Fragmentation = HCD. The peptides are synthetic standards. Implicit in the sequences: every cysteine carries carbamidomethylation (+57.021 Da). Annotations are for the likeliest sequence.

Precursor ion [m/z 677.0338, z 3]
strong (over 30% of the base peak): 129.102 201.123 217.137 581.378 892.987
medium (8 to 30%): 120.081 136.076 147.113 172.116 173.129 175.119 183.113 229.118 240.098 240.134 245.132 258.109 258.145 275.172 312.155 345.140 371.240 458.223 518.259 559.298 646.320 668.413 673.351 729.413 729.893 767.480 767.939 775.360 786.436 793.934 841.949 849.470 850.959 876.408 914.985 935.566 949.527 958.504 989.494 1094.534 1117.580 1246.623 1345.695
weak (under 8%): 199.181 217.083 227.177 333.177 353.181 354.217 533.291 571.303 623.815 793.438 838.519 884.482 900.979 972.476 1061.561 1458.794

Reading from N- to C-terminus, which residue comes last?
The residue is arginine (R).

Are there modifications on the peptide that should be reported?
No.

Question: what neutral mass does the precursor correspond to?
Neutral mass = 3 × (m/z − 1.00728) = 2028.080 Da.

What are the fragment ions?
imm. Y 136.076, internal-LS-CO 173.129, y1 175.119, internal-LS-H2O 183.113, internal-LS 201.123, a2 217.137, internal-LGS-H2O 240.134, b2 245.132, internal-LGS 258.145, y3-NH3 354.217, y3 371.240, y5 581.378, y6 668.413, y7 767.480, y15++ 767.939, y8 838.519, y16++ 849.470, y17-NH3++ 884.482, y17++ 892.987, y9 935.566, y18++ 949.527, b9-H2O 989.494, b10 1094.534

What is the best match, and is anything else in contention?
MLSYGERLGSPAVSPLPVR (confidence 99%)

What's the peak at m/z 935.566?
The signal at m/z 935.566 corresponds to y9, namely the last 9 residues (PAVSPLPVR), charge 1+.